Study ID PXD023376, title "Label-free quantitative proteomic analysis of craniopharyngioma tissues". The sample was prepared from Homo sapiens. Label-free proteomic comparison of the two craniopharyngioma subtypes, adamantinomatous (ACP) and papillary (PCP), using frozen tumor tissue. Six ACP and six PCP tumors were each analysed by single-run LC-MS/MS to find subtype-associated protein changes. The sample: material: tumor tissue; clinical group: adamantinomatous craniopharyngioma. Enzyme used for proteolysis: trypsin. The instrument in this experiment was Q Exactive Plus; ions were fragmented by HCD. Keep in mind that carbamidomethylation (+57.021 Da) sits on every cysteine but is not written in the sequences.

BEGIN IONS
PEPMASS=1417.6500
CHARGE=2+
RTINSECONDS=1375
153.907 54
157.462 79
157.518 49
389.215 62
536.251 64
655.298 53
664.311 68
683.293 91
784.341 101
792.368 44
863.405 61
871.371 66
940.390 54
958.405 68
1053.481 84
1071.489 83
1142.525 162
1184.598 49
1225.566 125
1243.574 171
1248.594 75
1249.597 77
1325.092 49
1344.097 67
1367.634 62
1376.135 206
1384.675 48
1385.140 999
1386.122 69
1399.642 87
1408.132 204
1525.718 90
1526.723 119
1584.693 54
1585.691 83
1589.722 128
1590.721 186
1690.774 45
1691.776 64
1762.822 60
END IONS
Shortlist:
#1 AINSCHTSSLATPEDKEQAQQM[Oxidation]NQK isolated at M+2, probability 98%
Elemental formula: C113H186N36O45S2; Calculated mass: 2831.2814 Da; Explained intensity: 58%; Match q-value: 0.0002; Protein: Prolactin (PRL, P01236); Location: 82-106; Precursor neutral mass: 2833.285 Da (M+2 peak); Order not shown by the fragments: A1-H6, P13-D15, K16-Q18, N23-K25
Ion assignments:
mz,ion
1408.132,prec-NH3++
1590.721,y13 isotope
1243.574,b12
1142.525,b11
1589.722,y13
1225.566,b12-H2O
1526.723,y13-CH4SO isotope
784.341,b7
683.293,b6
1525.718,y13-CH4SO
1053.481,b10-H2O
1071.489,b10
1585.691,b15 isotope
1249.597,y10 isotope
1248.594,y10
958.405,b9
664.311,y5
871.371,b8
536.251,y4
1691.776,y14 isotope
389.215,y3
863.405,y7
940.390,b9-H2O
1584.693,b15
655.298,a6
1184.598,y10-CH4SO
1690.774,y14
792.368,y6